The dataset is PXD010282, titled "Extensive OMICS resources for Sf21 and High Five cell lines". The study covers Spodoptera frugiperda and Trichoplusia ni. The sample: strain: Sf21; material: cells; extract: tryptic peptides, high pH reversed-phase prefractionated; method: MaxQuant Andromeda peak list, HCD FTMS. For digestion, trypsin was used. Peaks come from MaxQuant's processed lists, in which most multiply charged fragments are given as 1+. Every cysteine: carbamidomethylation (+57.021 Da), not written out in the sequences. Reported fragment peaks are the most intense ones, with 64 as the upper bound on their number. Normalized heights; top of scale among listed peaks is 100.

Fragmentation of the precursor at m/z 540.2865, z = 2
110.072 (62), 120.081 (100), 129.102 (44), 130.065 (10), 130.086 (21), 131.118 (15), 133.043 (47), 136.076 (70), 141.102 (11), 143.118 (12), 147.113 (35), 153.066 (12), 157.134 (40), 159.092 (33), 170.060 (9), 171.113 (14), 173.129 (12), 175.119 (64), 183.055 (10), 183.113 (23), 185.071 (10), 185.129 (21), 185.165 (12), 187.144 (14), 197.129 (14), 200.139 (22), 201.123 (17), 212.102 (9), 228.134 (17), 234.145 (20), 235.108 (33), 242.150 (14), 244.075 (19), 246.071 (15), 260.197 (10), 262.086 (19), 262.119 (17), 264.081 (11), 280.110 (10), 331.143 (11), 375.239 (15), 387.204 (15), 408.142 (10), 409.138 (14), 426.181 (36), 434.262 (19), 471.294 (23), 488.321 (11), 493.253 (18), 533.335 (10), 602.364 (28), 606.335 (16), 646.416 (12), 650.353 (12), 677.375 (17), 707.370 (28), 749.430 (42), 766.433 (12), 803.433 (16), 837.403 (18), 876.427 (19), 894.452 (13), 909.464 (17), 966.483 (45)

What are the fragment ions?
175.119 (y1); 375.239 (y3); 488.321 (y4); 602.364 (y5); 749.430 (y6); 909.464 (y7); 966.483 (y8); 171.113 (b2); 331.143 (b3); 471.294 (y4-NH3); 143.118 (a2); 120.081 (immonium F); 133.043 (immonium C(cam))

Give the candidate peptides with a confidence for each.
{"LGCFNLTVR": "99%"}